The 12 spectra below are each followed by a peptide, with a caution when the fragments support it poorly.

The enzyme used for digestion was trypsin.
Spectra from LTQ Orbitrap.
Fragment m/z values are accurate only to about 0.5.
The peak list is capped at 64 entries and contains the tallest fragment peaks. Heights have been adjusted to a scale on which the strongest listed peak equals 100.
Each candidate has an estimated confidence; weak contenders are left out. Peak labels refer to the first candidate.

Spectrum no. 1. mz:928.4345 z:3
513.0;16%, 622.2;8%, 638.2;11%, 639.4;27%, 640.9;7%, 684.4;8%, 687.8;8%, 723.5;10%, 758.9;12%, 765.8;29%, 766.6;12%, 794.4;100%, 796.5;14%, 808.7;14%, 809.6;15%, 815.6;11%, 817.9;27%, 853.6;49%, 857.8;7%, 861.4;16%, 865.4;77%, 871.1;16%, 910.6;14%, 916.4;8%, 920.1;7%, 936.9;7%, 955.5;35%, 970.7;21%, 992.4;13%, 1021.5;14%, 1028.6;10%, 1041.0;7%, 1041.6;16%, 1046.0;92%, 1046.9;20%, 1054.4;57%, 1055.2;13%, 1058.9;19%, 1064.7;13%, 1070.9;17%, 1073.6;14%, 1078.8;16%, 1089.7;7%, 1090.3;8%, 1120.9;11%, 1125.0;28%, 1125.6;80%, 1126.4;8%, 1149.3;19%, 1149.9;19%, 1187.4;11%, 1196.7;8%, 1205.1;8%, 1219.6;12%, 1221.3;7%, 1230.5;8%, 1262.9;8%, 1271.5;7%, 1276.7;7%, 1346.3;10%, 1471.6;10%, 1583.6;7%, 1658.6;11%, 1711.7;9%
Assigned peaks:
- y10, 1054.4
- y11 +A, 1125.6
- y12 +A, 1196.7
- y18^2, 817.9
- y19^2 +A, 853.6
- y28^2, 1271.5
- b6, 639.4
- b16^2, 723.5
- b17^2 +A, 758.9
- b18^2 +A, 794.4
- b22^2, 970.7
- b26^2, 1219.6
- b28^2 +GG, 1276.7
- b8 or b20^2, 865.4
- y10 isotope, 1055.2
- y11 isotope, 1126.4
Hits: {"LEPVAEPEAAAAPAAGAAAAPLSDS[Phospho]EGGGR": 0.45, "LEPVAEPEAAAAPAAGAAAAPLS[Phospho]DSEGGGR": 0.40}
Localization is not certain.

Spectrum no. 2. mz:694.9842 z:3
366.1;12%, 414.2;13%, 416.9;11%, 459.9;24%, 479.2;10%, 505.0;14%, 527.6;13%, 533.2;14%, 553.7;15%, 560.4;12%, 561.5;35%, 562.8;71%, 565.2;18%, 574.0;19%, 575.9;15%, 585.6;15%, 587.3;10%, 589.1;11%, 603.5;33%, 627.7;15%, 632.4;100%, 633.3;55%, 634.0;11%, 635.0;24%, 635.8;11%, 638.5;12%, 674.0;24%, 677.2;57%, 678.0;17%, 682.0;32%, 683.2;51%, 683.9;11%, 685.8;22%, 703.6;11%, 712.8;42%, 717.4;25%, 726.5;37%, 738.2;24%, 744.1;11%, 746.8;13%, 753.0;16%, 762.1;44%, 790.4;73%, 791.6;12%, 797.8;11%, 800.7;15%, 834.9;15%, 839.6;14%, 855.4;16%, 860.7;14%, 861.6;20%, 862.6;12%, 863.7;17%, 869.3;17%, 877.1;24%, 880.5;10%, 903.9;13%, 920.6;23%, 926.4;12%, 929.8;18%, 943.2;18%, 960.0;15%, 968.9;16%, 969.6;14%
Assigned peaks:
- y5, 561.5
- y6 +A, 632.4
- y8 +SA, 790.4
- y9 +A, 861.6
- y10^2 +M[Oxidation], 505.0
- b3 +DIH, 366.1
- b4 +L, 479.2
- b14^2, 726.5
- b15^2 +A, 762.1
- b17^2 +TE, 877.1
- b19^2 +AL, 968.9
- b11-H3PO4^2, 562.8
- b13-H2O^2, 682.0
- b15-H3PO4^2, 712.8
- y6 isotope, 633.3
- y8 isotope, 791.6
- y9 isotope, 862.6
Hits: {"DIHLDS[Phospho]VTGGM[Oxidation]ASAATEALK": 0.80, "DIHLDSVT[Phospho]GGM[Oxidation]ASAATEALK": 0.20}
Localization is not certain.

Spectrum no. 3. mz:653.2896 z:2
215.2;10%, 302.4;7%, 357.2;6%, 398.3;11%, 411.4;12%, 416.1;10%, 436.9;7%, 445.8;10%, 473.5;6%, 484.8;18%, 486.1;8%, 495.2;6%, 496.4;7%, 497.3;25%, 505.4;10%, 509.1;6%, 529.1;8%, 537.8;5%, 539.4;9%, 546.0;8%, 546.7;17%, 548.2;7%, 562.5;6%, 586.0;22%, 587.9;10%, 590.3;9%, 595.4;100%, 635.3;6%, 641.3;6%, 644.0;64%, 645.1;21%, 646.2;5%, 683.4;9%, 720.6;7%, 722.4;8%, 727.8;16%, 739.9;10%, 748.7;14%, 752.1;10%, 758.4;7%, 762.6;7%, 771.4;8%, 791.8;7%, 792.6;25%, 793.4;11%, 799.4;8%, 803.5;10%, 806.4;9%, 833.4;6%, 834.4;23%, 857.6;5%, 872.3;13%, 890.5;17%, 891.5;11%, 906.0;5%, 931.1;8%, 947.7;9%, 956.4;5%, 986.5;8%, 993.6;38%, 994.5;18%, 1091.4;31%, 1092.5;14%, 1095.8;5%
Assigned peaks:
- y4, 548.2
- y5 +S, 635.3
- y8 +PTG, 890.5
- y8^2, 445.8
- y10 +SN, 1091.4
- b2 +TL, 215.2
- b3 +S, 302.4
- b4 +N, 416.1
- b8, 758.4
- y8-H3PO4, 792.6
- y9-H2O, 986.5
- y10-H3PO4, 993.6
- b4-H2O, 398.3
- b5-H2O, 495.2
- b5-NH3, 496.4
- precursor-H2O^2, 644.0
- y8 isotope, 891.5
- y10 isotope, 1092.5
Hits: {"TLSNPTGSSS[Phospho]FK": 0.50, "TLSNPTGSS[Phospho]SFK": 0.45}
Localization is not certain.

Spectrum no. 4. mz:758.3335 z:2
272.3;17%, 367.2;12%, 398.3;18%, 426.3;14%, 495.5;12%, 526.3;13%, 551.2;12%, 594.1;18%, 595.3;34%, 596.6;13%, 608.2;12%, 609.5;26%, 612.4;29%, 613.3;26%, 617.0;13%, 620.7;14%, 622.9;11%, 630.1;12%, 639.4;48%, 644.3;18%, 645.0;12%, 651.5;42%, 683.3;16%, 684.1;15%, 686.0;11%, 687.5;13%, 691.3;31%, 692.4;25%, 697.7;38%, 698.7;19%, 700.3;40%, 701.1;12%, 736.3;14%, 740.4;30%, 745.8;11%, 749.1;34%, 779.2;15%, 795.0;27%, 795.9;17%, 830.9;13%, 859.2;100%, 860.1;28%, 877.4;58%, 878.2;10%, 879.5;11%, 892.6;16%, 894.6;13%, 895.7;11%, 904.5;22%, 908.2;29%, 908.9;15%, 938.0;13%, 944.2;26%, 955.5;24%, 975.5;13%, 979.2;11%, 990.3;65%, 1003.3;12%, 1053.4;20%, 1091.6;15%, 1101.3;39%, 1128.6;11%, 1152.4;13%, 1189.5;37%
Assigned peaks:
- y2 +PR, 272.3
- y5 +S[Phospho]SS, 613.3
- y7 +S[Phospho]P, 877.4
- y8 +L, 990.3
- y10 +AQ, 1189.5
- y10^2, 595.3
- y12^2 +AL, 687.5
- b5, 398.3
- b6 +Q, 526.3
- b7 +L, 639.4
- y6-H3PO4, 612.4
- b10-NH3, 1053.4
- precursor-H2O^2, 749.1
- y7 isotope, 878.2
Hits: {"AAALAQLS[Phospho]PS[Phospho]SSPR": 0.55, "AAALAQLS[Phospho]PSSS[Phospho]PR": 0.35, "AAALAQLSPSS[Phospho]S[Phospho]PR": 0.05}
Localization is not certain.

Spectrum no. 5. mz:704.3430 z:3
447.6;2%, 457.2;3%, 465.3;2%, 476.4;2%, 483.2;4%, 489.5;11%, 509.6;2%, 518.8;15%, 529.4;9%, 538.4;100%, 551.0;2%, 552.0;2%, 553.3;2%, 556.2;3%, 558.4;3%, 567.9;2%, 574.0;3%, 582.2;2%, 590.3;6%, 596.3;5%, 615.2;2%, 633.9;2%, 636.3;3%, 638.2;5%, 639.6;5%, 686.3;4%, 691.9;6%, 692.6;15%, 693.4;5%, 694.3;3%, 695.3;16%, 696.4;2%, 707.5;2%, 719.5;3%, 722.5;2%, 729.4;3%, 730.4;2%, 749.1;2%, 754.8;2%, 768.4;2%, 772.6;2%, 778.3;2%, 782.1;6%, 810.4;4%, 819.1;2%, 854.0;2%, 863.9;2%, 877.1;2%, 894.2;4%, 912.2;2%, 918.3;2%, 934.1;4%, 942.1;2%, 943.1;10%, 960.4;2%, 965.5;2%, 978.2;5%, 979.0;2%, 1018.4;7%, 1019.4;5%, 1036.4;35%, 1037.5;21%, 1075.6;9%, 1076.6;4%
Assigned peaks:
- y8, 782.1
- y10 +PV, 978.2
- y11 +P, 1075.6
- y11^2, 538.4
- b6, 457.2
- b11, 894.2
- b13 +AA, 1036.4
- b13^2, 518.8
- y6-H3PO4, 556.2
- y11-H3PO4^2 or y10^2, 489.5
- y10 isotope, 979.0
- b13 isotope, 1037.5
- y11 isotope, 1076.6
Hits: {"AAEGGATPAPAAAPPVGATPAS[Phospho]AK": 0.50, "AAEGGATPAPAAAPPVGAT[Phospho]PASAK": 0.40}
Localization is not certain.

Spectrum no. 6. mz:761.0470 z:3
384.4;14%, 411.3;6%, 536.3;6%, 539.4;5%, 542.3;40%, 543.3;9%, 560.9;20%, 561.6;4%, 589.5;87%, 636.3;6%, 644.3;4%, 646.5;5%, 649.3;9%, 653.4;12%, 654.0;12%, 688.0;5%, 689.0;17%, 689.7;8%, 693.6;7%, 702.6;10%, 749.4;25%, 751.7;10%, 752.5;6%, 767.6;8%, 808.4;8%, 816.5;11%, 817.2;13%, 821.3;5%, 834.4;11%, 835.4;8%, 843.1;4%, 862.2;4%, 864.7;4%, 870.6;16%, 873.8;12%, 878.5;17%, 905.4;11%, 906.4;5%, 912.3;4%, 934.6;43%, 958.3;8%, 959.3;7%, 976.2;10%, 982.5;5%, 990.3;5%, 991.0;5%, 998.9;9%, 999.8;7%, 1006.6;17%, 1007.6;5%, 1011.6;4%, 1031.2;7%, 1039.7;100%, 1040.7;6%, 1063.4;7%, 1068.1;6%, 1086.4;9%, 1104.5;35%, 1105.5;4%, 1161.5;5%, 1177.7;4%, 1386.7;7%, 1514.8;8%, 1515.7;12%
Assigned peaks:
- y5, 542.3
- y7 +PQ, 767.6
- y7^2, 384.4
- y10^2 +PQQ, 560.9
- y11 +G, 1177.7
- y11^2, 589.5
- y13^2 +AQ, 689.0
- y16^2 +GQA, 817.2
- y17^2 +L, 873.8
- b5, 536.3
- b6 +L, 649.3
- b8 +GQ, 834.4
- b9 +A, 905.4
- b11 +AQ, 1104.5
- b12 +G, 1161.5
- b14 +PQ, 1386.7
- b15 +Q, 1514.8
- b17^2 +PQ, 870.6
- b20^2 +PQL, 1039.7
- b21^2 +G, 1068.1
- y7-H2O, 749.4
- b11-H2O, 1086.4
- y12^2 or y6-NH3, 653.4
- b10-H3PO4 or y8-NH3, 878.5
- b11-H3PO4 or y9-NH3, 1006.6
- y5 isotope, 543.3
- b9 isotope, 906.4
- b11 isotope, 1105.5
Hits: {"T[Phospho]PSGLLGQAAQGPQQPQPQLGK": 0.65, "TPS[Phospho]GLLGQAAQGPQQPQPQLGK": 0.35}
Localization is not certain.

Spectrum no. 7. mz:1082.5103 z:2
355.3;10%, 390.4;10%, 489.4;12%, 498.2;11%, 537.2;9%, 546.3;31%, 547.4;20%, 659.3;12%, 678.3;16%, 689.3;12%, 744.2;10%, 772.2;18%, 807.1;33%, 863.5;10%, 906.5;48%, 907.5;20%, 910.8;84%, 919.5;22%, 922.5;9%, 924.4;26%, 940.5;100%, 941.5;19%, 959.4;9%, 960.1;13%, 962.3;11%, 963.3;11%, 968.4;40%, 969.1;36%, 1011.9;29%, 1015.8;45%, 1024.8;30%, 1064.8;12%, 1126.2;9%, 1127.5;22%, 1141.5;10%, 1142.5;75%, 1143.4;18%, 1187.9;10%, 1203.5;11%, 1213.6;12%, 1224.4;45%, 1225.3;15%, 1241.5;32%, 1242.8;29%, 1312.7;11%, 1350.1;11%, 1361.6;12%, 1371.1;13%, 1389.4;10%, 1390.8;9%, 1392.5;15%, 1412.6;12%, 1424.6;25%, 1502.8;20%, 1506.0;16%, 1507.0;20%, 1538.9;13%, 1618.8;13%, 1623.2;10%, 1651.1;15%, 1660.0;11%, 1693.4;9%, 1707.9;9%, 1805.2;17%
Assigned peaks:
- y4, 489.4
- y5 +G, 546.3
- y6 +L, 659.3
- y7 +L, 772.2
- y9 +PA, 940.5
- y11 +SD, 1142.5
- y12 +V, 1241.5
- y13 +A, 1312.7
- y20^2, 968.4
- y21^2 +L, 1024.8
- b13, 1224.4
- b15 +PA, 1392.5
- b17 +LL, 1618.8
- y9-H2O, 922.5
- y19-H2O^2, 910.8
- b11-H3PO4, 924.4
- b13-H3PO4, 1126.2
- y9 isotope, 941.5
- y11 isotope, 1143.4
- b13 isotope, 1225.3
Hits: {"DLPTSS[Phospho]GGGAVSDPALLGVQDK": 0.50, "DLPTS[Phospho]SGGGAVSDPALLGVQDK": 0.35, "DLPT[Phospho]SSGGGAVSDPALLGVQDK": 0.10}
Localization is not certain.

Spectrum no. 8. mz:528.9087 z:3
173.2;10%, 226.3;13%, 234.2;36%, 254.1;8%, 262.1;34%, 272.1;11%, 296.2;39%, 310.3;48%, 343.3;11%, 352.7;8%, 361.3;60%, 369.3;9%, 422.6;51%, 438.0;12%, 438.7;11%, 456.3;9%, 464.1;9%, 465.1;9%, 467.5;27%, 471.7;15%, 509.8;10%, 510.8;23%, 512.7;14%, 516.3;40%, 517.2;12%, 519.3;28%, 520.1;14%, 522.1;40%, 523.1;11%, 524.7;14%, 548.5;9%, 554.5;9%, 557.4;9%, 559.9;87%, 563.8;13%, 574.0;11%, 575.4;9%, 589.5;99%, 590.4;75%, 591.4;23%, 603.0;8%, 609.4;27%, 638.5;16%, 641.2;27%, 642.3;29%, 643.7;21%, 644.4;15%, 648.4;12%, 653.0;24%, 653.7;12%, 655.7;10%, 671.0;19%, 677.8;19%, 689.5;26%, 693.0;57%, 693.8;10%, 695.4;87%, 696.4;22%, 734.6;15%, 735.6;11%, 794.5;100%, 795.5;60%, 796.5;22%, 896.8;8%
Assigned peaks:
- y2 +YK, 310.3
- y5 +HIE, 689.5
- y9^2, 559.9
- y10^2 +V, 609.4
- y11^2 +S[Phospho], 693.0
- b10^2, 574.0
- b11^2 +E, 638.5
- b4-H3PO4, 369.3
- b11-H3PO4^2, 589.5
- b12-H3PO4^2, 671.0
- a2, 173.2
Hits: {"SLS[Phospho]VGQPM[Oxidation]HIEYK": 0.75, "S[Phospho]LSVGQPM[Oxidation]HIEYK": 0.20}
Localization is not certain.

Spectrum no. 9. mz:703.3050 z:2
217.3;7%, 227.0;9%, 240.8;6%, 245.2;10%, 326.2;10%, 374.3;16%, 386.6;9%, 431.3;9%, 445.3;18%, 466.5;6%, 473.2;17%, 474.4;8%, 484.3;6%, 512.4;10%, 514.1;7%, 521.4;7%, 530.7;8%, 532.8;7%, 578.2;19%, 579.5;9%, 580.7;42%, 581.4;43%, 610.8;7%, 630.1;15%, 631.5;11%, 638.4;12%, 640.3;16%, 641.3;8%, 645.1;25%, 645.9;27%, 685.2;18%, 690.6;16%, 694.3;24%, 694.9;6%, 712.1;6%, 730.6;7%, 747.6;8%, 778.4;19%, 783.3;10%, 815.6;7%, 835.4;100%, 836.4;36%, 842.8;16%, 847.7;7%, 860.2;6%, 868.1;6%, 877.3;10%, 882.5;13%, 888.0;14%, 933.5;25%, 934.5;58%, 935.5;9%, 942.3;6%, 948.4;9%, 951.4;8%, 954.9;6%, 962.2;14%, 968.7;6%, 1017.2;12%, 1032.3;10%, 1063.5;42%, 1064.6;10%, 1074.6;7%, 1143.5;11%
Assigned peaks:
- y9, 933.5
- y10 +V, 1032.3
- y11^2 +E, 581.4
- y12^2 +P, 630.1
- b2 +FP, 245.2
- b3 +E, 374.3
- b4 +V, 473.2
- b7 +GEA, 730.6
- b9 +FA, 948.4
- y5-H3PO4, 431.3
- y6-H3PO4, 578.2
- y8-H3PO4, 778.4
- y9-H3PO4, 835.4
- y10-H3PO4, 934.5
- y11-H3PO4, 1063.5
- y11-H2O, 1143.5
- b2-H2O, 227.0
- b5-H2O, 512.4
- b11-H3PO4, 1074.6
- a4, 445.3
- precursor-H2O^2, 694.3
- y9-H3PO4 isotope, 836.4
- y10-H3PO4 isotope, 935.5
- y11-H3PO4 isotope, 1064.6
Hits: {"FPEVGEAFAS[Phospho]GSK": 0.50, "FPEVGEAFASGS[Phospho]K": 0.50}
Localization is not certain.

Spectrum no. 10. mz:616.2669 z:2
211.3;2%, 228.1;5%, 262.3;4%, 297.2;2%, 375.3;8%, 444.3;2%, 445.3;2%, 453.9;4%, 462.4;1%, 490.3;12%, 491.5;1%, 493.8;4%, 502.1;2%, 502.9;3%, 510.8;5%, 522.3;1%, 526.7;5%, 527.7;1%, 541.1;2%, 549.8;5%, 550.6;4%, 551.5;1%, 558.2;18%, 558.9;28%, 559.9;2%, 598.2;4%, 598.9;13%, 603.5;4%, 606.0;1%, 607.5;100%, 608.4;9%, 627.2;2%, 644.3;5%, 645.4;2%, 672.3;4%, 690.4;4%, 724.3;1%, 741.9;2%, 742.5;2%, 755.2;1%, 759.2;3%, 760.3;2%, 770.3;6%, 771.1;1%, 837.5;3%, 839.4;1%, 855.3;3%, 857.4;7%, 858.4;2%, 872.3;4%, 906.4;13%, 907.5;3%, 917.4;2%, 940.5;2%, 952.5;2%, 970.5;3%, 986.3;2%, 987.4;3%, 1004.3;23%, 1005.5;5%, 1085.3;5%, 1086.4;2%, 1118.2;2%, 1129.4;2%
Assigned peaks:
- y2 +DK, 262.3
- y3 +L, 375.3
- y4 +D, 490.3
- y5 +L, 603.5
- y6 +S[Phospho], 770.3
- y7 +M[Oxidation], 917.4
- y8 +S, 1004.3
- y8^2, 502.9
- b2 +LN, 228.1
- b7, 857.4
- b8 +L, 970.5
- b9 +D, 1085.3
- y6-H3PO4, 672.3
- y8-H3PO4, 906.4
- y8-H3PO4^2, 453.9
- y9-H3PO4^2, 510.8
- b3-H2O, 297.2
- b4-H2O, 444.3
- b6-H3PO4, 644.3
- b7-H3PO4, 759.2
- b8-H3PO4, 872.3
- precursor-H2O^2, 607.5
- y4 isotope, 491.5
- b6-H3PO4 isotope, 645.4
- b7-H3PO4 isotope, 760.3
- y6 isotope, 771.1
- b7 isotope, 858.4
- y8-H3PO4 isotope, 907.5
- y8 isotope, 1005.5
- b9 isotope, 1086.4
Hits: {"LNSM[Oxidation]S[Phospho]LDLDK": 0.65, "LNS[Phospho]M[Oxidation]SLDLDK": 0.35}
Localization is not certain.

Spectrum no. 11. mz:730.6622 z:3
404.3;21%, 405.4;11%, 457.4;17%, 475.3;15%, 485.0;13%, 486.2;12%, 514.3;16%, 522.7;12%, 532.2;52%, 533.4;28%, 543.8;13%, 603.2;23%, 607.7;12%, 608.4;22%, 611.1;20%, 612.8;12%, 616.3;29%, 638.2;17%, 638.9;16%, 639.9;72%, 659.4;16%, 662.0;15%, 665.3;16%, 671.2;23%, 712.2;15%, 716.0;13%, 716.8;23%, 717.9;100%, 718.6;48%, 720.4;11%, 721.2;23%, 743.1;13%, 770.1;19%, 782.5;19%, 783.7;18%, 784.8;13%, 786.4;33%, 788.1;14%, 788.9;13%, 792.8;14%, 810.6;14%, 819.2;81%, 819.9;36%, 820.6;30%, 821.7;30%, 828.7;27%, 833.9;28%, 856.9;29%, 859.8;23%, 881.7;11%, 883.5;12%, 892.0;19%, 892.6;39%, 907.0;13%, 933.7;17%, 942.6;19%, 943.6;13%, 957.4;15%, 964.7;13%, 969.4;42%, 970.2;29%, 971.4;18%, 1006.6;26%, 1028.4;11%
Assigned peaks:
- y5, 616.3
- y7 +GL, 786.4
- y9 +GQ, 971.4
- y13^2, 665.3
- y16^2 +S[Phospho]IG, 833.9
- b12^2, 638.9
- b15^2 +QGL, 788.1
- y10^2 or b10-H2O^2, 543.8
Hits: {"S[Phospho]VEQS[Phospho]IGGSVDGQGLLQLDK": 0.50, "S[Phospho]VEQSIGGS[Phospho]VDGQGLLQLDK": 0.25, "SVEQS[Phospho]IGGS[Phospho]VDGQGLLQLDK": 0.10}
Localization is not certain.

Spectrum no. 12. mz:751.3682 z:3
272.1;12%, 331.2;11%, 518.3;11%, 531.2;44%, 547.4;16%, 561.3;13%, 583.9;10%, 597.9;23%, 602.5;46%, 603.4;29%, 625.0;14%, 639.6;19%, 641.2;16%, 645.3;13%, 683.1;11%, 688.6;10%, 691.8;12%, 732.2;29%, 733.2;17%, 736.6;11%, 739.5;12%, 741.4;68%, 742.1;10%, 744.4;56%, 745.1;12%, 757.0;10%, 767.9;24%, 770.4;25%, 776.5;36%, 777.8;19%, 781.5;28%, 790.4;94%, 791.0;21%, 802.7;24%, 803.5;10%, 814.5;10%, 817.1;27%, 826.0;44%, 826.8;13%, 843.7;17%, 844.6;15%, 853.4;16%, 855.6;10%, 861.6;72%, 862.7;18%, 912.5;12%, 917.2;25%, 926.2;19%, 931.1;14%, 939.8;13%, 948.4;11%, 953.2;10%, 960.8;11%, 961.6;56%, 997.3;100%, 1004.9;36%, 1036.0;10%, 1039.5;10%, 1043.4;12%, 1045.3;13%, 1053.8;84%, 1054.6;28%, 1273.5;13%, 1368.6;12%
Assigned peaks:
- y3 +ALK, 331.2
- y5 +EA, 531.2
- y6 +A, 602.5
- y8 +AA, 744.4
- y9 +V, 843.7
- y11 +EA, 1043.4
- b6, 645.3
- b10, 1039.5
- b16^2, 790.4
- b17^2 +A, 826.0
- b18^2 +A, 861.6
- b19^2 +E, 926.2
- b20^2 +A, 961.6
- b21^2 +A, 997.3
- b22^2 +L, 1053.8
- b16-H3PO4^2, 741.4
- b16-H2O^2, 781.5
- b17-H2O^2, 817.1
- b20-H3PO4^2, 912.5
- b22-H3PO4^2, 1004.9
Hits: {"SGSREQS[Phospho]VAGVAEAVAAAEAALK": 0.85, "SGS[Phospho]REQSVAGVAEAVAAAEAALK": 0.10, "S[Phospho]GSREQSVAGVAEAVAAAEAALK": 0.05}
Localization is not certain.